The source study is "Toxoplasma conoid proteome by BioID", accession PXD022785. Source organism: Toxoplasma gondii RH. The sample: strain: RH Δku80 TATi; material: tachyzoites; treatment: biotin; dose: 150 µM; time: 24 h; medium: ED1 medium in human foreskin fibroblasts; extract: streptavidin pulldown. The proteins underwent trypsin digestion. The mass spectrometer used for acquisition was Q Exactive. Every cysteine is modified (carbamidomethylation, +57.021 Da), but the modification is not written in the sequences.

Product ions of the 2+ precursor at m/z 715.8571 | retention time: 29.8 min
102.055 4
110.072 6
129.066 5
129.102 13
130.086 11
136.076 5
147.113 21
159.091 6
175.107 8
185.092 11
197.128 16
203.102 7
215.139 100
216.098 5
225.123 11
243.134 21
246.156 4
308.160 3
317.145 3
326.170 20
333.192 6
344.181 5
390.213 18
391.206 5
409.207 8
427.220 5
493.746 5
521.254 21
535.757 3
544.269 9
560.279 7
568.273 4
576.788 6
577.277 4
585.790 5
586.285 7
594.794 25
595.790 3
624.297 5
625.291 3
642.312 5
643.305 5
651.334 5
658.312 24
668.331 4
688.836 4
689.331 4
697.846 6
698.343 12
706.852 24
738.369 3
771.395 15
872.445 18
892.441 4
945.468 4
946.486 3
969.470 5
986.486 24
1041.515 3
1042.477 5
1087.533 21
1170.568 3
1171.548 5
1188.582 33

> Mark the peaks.
y1 +K at 147.11; y2 +W at 333.19; y3 +G at 390.21; y4 +M at 521.25; y5 +H at 658.31; y6 +L at 771.40; y7 +T at 872.45; y8 +N at 986.49; y8^2+ at 493.75; y9 +T at 1087.53; y9^2+ at 544.27; y10 +T at 1188.58; y10^2+ at 594.79; y11^2+ +I at 651.33; b2 +EI at 243.13; b3 +T at 344.18; y1-H2O at 129.10; y1-NH3 at 130.09; y9-NH3^2+ at 535.76; y10-H2O at 1170.57; y10-NH3 at 1171.55; y10-H2O^2+ at 585.79; y10-NH3^2+ at 586.29; b2-H2O at 225.12; b3-H2O at 326.17; b4-H2O at 427.22; b6-H2O at 642.31; a1 at 102.06; a2 at 215.14; precursor-H2O^2+ at 706.85; int TT-CO at 175.11; int TT-H2O at 185.09; int TT at 203.10; int TN at 216.10; int TTN at 317.15; imm(H) at 110.07; imm(W) at 159.09

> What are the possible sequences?
EITTNTLHMGWK, probability 99%